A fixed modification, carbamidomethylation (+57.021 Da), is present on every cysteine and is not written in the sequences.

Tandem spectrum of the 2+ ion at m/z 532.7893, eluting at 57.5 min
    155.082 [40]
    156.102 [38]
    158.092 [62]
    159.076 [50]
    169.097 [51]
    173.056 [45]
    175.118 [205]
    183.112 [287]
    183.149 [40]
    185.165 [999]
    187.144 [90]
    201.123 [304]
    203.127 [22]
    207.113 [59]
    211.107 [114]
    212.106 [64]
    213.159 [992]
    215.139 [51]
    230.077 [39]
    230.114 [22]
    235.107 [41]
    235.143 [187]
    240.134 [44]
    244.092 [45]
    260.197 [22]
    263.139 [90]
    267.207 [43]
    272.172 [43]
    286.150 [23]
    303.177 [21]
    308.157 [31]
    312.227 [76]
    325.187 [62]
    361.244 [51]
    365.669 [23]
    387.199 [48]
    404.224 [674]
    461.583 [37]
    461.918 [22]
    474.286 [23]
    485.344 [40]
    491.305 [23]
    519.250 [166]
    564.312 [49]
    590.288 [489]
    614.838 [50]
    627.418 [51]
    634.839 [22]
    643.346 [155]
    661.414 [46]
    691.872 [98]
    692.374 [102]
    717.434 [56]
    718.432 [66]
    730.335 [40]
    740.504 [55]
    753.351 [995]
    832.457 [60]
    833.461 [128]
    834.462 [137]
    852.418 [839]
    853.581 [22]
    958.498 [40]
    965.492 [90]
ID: VLVYADTGAR
Confidence: secure
Formula: C47H77N13O15 | Theoretical neutral mass: 1063.5662 Da | Precursor mass error: -2.0 ppm | Matched intensity: 69% | Cleavages seen: 7 of 9 | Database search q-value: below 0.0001
Explained peaks: 175.118 -> y1, 303.177 -> y3, 404.224 -> y4, 519.250 -> y5, 590.288 -> y6, 753.351 -> y7, 852.418 -> y8, 213.159 -> b2, 312.227 -> b3, 158.092 -> y1-NH3, 286.150 -> y3-NH3, 387.199 -> y4-NH3, 643.346 -> b6-H2O, 185.165 -> a2, 159.076 -> TG internal, 207.113 -> YA-CO internal, 230.114 -> TGA internal, 235.107 -> YA internal, 235.143 -> VY-CO internal, 263.139 -> VY internal

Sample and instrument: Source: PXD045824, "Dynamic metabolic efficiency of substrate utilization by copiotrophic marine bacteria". Species in the dataset: Alteromonas macleodii and Ruegeria pomeroyi DSS-3. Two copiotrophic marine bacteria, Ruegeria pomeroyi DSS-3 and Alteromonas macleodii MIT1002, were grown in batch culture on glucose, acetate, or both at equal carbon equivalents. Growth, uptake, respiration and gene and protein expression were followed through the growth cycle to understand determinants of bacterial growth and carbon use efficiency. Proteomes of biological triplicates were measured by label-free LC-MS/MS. Experimental condition: strain: DSS-3; material: cells; medium: acetate. Digestion: trypsin. The mass spectrometer used for acquisition was Orbitrap Fusion.